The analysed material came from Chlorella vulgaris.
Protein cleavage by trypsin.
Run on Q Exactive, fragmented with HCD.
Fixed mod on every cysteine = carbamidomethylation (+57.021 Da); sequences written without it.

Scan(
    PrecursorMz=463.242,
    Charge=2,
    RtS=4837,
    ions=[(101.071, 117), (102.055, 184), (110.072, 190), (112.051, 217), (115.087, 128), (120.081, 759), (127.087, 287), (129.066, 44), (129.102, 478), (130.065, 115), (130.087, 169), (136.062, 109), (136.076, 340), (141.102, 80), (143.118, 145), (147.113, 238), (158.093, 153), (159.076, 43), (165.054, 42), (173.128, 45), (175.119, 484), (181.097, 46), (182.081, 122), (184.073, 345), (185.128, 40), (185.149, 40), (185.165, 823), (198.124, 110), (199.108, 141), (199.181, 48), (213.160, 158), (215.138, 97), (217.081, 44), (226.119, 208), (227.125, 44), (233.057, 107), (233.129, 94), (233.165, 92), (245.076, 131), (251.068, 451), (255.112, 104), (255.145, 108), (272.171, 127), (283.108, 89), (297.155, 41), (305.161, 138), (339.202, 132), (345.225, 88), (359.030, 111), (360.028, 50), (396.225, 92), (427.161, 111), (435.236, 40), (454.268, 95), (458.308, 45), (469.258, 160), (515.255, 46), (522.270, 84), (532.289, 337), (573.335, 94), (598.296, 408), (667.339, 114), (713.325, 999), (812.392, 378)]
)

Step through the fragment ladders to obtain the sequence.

The precursor m/z of 463.242 at charge 2+ translates to a neutral mass of 924.469 Da.

y fragments, read from the C-terminus, starting with one water and one proton (19.018):
y1 175.119: +156.101 = R
y3 469.258: +294.139 = a mass that would fit F + F
y4 598.296: +129.038 = E
y5 713.325: +115.029 = D
y6 812.392: +99.067 = V
Intact peptide (MH+) less the final y ion: 113.08 = L/I

Putting the steps together: LVDE(294.139 Da)R. This is not a full sequence. Any L could be I.

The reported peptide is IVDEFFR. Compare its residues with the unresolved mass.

Gap 294.139 -> FF (294.137)
Total: 924.471 Da calculated, 924.469 Da from the precursor.

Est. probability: 0.99
Fragment matches: immonium E at 102.055, immonium F at 120.081, y1-NH3 at 158.093, y1 at 175.119, a2 at 185.165, b2 at 213.160, y2-NH3 at 305.161, y3 at 469.258, y4 at 598.296, y5 at 713.325, y6 at 812.392